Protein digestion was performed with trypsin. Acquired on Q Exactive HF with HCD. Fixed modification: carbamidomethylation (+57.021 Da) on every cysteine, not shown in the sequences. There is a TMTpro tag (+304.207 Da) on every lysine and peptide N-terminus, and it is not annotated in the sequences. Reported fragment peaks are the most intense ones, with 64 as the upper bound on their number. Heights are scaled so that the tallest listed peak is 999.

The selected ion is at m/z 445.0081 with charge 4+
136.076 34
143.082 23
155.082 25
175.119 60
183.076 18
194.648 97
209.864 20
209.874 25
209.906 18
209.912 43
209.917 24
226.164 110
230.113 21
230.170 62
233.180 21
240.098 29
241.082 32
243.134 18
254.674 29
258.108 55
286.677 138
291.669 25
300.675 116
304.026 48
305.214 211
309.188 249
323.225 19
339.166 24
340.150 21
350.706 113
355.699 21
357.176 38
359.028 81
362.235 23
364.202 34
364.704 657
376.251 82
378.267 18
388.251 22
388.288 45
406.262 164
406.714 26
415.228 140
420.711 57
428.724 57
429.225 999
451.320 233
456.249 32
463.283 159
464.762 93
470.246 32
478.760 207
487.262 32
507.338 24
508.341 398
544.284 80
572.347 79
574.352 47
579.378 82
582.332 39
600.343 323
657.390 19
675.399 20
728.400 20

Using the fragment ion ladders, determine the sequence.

The uncharged mass of the precursor at m/z 445.0081 (4+) is 1776.003 Da.

y series, reading in from the C-terminus, initial value water plus a proton (19.018):
y1 451.320: +432.302 = K(+304.21)
y2 508.341: +57.021 = G
y3 579.378: +71.037 = A
Last y ion to MH+: 1197.63 = a stretch of undetermined residues

b series | from N-terminus | start H+ (1.007):
b1 376.251: +375.244 = A with the terminal +304.21
b2 463.283: +87.032 = S
b3 600.343: +137.060 = H
b4 728.400: +128.057 = Q

Across the two ladders, b 728.400 to the complement of y 579.378: 470.24 = a stretch of undetermined residues

That gives ASHQ{470.24}AGK; these steps do not settle the rest.

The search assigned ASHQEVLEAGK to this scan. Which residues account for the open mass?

- EVLE: calculated 470.238, observed 470.24
The peptide's calculated mass is 1776.003 Da.

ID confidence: 0.99
Assignments:
- 226.164: y1++
- 230.113: QE-CO internal
- 240.098: QE-H2O internal
- 243.134: LE internal
- 254.674: y2++
- 258.108: QE internal
- 291.669: b3-H2O++
- 300.675: b3++
- 305.214: intact tag
- 339.166: QEV-H2O internal
- 355.699: b4-H2O++
- 357.176: QEV internal
- 364.704: b4++
- 376.251: b1
- 420.711: b5-NH3++
- 429.225: b5++
- 451.320: y1
- 463.283: b2
- 470.246: b6-NH3++
- 478.760: b6++
- 508.341: y2
- 572.347: a3
- 579.378: y3
- 582.332: b3-H2O
- 600.343: b3
- 728.400: b4